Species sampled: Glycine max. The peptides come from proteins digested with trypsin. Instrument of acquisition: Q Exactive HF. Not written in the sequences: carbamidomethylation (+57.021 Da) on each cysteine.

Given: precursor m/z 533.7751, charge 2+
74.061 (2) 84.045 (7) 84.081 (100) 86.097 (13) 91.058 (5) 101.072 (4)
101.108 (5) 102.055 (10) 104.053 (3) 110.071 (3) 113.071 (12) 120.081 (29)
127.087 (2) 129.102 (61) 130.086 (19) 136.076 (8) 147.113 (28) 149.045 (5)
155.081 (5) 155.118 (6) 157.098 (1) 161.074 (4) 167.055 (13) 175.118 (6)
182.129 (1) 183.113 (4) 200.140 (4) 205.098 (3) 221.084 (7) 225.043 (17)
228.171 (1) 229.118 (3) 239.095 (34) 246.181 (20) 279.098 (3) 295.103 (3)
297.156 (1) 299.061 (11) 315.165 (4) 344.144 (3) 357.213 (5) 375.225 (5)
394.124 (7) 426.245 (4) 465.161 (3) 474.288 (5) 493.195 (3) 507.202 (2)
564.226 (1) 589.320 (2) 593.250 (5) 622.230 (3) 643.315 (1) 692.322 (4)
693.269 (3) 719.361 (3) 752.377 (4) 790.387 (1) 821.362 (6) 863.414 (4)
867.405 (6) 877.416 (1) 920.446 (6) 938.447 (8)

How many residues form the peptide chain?
9 residues in total.

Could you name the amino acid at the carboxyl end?
Lysine, written K.

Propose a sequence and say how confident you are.
1. KADYDVEVK (prob. 0.99)

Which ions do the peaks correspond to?
y1 +K at 147.113; y2 +V at 246.181; y3 +E at 375.225; y4 +V at 474.288; y5 +D at 589.320; y6 +Y at 752.377; y7 +D at 867.405; y8 +A at 938.447; b2 +KA at 200.140; b3 +D at 315.165; b5 +YD at 593.250; b6 +V at 692.322; b7 +E at 821.362; b8 +V at 920.446; y1-H2O at 129.102; y1-NH3 at 130.086; y2-H2O at 228.171; y3-H2O at 357.213; b2-H2O at 182.129; b2-NH3 at 183.113; b3-H2O at 297.156; a1 at 101.108; int DVE at 344.144; int DYD at 394.124; int ADYD at 465.161; int DYDV at 493.195; Imm-E-H2O at 84.045; Imm-K-NH3 at 84.081; Imm-E at 102.055; Imm-Y at 136.076

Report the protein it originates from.
MD-2-related lipid-recognition domain-containing protein (LOC100306050, C6SXR8), residues 34 to 42; it is shared, with other genes numbering 1.